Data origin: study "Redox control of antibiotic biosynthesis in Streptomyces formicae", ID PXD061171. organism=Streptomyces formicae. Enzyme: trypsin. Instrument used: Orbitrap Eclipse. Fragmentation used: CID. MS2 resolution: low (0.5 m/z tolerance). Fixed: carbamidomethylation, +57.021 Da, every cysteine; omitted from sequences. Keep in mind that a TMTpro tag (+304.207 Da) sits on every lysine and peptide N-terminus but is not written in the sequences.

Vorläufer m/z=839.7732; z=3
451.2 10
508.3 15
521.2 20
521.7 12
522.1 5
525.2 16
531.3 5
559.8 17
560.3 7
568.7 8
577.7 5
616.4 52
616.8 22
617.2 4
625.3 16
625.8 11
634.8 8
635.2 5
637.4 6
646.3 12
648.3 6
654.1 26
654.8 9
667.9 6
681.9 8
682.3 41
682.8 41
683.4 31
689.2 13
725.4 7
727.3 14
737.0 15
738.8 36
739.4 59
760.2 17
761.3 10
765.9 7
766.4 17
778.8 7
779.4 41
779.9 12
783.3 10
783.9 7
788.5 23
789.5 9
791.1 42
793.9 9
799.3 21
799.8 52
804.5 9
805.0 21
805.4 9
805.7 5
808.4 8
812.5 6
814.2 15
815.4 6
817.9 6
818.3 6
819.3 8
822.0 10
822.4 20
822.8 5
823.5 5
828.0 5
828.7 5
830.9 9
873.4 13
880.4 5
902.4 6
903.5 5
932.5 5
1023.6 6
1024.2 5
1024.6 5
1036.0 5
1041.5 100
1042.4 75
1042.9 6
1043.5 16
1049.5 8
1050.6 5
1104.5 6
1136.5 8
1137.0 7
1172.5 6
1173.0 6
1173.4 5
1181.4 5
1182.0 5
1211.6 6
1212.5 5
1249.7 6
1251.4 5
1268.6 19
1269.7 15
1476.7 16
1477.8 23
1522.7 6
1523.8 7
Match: GVDIVNM(ox)SIGGLPALNDGNNAR
Reliability: near certain
Other candidates: none
Modified residues: oxidation on M7
Elemental formula: C99[13C]7H178N30[15N]2O36S
Cleavages seen: 11 of 21
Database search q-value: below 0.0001
Taxon: Streptomyces formicae
Order not fixed by the main ion series: G1-V5, S8-I9, P13-A14, G18-R22
Marked peaks:
531.3,y5+
646.3,y6+
760.2,y7+
873.4,y8+
1041.5,y10+
577.7,y11++
1211.6,y12+
1268.6,y13+
634.8,y13++
808.4,y16++
788.5,b5+
902.4,b6+
1049.5,b7+
1249.7,b9+
682.8,b11++
1476.7,b12+
738.8,b12++
1023.6,y10-H2O+
625.8,y13-H2O++ or b9++
1136.5,b8+ or b20++
761.3,y7+ 13C
789.5,b5+ 13C
1042.4,y10+ 13C
1050.6,b7+ 13C
1212.5,y12+ 13C
1269.7,y13+ 13C